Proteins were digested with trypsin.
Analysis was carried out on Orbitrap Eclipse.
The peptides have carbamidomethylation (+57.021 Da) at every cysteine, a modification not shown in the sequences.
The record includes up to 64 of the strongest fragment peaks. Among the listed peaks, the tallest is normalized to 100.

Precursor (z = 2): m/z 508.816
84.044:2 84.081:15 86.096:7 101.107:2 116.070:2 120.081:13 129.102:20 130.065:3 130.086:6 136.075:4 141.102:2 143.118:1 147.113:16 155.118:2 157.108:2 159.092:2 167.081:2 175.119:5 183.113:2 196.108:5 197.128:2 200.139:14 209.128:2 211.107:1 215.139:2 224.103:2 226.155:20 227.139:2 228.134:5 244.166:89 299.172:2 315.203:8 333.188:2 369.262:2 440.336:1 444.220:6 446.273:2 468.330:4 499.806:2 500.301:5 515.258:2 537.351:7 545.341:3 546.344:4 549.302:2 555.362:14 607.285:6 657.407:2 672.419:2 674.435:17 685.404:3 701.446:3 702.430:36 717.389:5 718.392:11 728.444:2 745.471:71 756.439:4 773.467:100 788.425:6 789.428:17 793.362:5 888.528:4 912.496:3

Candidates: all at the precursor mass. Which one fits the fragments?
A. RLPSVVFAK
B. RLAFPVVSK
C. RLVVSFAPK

C.

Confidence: 0.99
Marked peaks:
y1 147.113
y2 244.166
y3 315.203
y5 549.302
b3 369.262
b4 468.330
b5 555.362
b6 702.430
b7 773.467
y1-H2O 129.102
y1-NH3 130.086
y2-NH3 227.139
b4-NH3(2+) 226.155
b5-H2O 537.351
b6-NH3 685.404
b7-NH3 756.439
a4 440.336
a6 674.435
a7 745.471
prec-H2O(2+) 499.806
prec-NH3(2+) 500.301
imm. K-NH3 84.081
imm. L/I 86.096
imm. K 101.107
imm. F 120.081
Likely interfering peptide: NLAGDVIGTR (2+, m/z 508.28): y1 175.119, b2 228.134, b3 299.172, y3 333.188, y4 446.273, y5 545.341, y7 717.389, y8 788.425